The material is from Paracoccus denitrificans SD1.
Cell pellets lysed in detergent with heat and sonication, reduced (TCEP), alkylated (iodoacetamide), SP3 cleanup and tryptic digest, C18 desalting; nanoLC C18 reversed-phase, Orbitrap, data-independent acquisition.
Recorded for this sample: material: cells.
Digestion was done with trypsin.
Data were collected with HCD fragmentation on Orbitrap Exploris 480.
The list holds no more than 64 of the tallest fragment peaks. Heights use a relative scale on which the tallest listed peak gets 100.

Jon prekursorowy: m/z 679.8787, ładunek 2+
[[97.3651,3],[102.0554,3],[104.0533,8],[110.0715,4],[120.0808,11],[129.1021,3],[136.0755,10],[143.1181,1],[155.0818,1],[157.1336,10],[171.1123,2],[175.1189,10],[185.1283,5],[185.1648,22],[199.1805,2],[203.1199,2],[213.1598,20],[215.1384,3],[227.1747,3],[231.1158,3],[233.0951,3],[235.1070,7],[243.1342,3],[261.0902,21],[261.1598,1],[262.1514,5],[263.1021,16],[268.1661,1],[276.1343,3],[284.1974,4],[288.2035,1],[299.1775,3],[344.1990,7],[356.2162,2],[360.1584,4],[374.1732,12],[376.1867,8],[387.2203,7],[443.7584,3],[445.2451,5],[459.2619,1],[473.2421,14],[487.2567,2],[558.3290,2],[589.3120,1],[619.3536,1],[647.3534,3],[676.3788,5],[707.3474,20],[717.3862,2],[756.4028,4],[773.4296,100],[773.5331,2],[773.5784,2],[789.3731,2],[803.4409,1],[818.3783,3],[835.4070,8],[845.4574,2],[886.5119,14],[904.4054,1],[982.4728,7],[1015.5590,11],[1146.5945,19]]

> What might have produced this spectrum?
LVMELPGPYALR 0.99

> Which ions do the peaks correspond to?
- y7, 773.4296
- a2, 185.1648
- internal ME, 261.0902
- b2, 213.1598
- y10, 1146.5945
- b4, 473.2421
- y8, 886.5119
- internal MEL, 374.1732
- y9, 1015.5590
- internal AL-CO, 157.1336
- y1, 175.1189
- immonium Y, 136.0755
- immonium M, 104.0533
- b3, 344.1990
- y7(2+), 387.2203
- internal YA, 235.1070
- y6, 676.3788
- internal AL, 185.1283
- a4, 445.2451
- internal VME, 360.1584
- y7-NH3, 756.4028
- internal VM, 231.1158
- internal EL, 243.1342
- immonium E, 102.0554
- y8(2+), 443.7584
- internal ME-CO, 233.0951
- internal EL-CO, 215.1384
- internal VM-CO, 203.1199
- internal PG, 155.0818
- y2, 288.2035
- internal LPG, 268.1661
- y5, 619.3536

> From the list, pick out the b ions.
b2, b3 and b4.

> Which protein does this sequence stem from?
N-acetylmuramoyl-L-alanine amidase (Pden_1817, A1B320), residues 110 to 121.

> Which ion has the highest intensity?
m/z 773.4296, ion y7, the last 7 residues (PGPYALR), charge 1+.